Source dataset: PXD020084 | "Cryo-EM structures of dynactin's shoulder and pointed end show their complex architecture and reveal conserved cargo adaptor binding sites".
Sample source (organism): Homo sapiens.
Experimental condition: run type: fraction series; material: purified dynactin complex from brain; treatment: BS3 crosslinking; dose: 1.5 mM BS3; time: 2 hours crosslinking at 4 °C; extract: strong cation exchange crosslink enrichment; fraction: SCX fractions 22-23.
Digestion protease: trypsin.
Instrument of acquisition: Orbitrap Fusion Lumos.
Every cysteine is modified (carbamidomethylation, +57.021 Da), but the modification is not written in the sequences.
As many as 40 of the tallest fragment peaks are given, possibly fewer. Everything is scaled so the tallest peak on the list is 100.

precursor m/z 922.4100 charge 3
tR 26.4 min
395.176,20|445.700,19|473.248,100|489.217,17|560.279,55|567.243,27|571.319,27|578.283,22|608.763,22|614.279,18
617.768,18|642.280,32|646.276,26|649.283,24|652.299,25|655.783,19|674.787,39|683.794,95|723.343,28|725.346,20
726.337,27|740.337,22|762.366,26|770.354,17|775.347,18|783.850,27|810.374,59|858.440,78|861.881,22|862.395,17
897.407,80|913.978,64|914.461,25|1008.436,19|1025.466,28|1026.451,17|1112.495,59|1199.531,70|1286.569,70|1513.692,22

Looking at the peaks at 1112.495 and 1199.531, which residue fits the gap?
Measured gap 87.036 versus residue mass 87.032: a match to serine (S).

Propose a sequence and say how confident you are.
RSNM[+15.9949]HFTSSSTGGLSSSQSSYSPSNR 99%

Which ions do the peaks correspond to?
473.248 y4, 560.279 y5, 723.343 y6, 810.374 y7, 897.407 y8, 1025.466 y9, 1112.495 y10, 1199.531 y11, 1286.569 y12, 1513.692 y15, 642.280 b5, 395.176 b6²⁺, 445.700 b7²⁺, 489.217 b8²⁺, 683.794 b13²⁺, 740.337 b14²⁺, 783.850 b15²⁺, 1008.436 y9-NH3, 578.283 b5-CH4SO, 725.346 b6-CH4SO, 567.243 b10-H2O²⁺, 617.768 b11-H2O²⁺, 646.276 b12-H2O²⁺, 674.787 b13-H2O²⁺, 861.881 b17-H2O²⁺, 614.279 a5